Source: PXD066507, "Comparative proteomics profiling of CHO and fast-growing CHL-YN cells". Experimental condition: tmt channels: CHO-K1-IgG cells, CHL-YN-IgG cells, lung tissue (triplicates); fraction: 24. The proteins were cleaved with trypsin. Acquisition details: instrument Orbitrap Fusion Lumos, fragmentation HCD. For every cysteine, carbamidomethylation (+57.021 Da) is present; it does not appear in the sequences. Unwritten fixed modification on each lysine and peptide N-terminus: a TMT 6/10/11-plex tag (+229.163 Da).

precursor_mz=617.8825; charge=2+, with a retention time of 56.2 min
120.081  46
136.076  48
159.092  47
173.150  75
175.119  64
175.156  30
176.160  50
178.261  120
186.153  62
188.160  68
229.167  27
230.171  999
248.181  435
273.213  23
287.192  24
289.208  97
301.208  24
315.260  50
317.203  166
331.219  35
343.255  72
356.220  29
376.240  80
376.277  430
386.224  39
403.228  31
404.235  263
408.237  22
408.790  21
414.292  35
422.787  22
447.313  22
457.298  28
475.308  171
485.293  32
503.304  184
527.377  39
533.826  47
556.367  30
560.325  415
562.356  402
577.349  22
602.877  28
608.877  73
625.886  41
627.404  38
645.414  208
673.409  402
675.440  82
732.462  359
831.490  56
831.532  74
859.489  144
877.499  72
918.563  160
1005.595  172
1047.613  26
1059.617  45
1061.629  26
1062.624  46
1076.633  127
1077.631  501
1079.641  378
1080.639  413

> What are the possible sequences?
- SSVGLWK	confident

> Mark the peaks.
ion	m/z
y1	376.28
y2	562.36
y3	675.44
y4	732.46
y5	831.53
y6	918.56
b1	317.20
b2	404.24
b3	503.30
b4	560.33
b5	673.41
b6	859.49
b2-H2O	386.22
b3-H2O	485.29
a1	289.21
a2	376.24
a3	475.31
a5	645.41
a6	831.49
precursor-H2O^2	608.88
W immonium	159.09
cleaved tag	230.17

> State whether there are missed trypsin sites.
None.

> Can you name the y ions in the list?
y1, y2, y3, y4, y5 and y6.

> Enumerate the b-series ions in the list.
b1, b2, b3, b4, b5 and b6.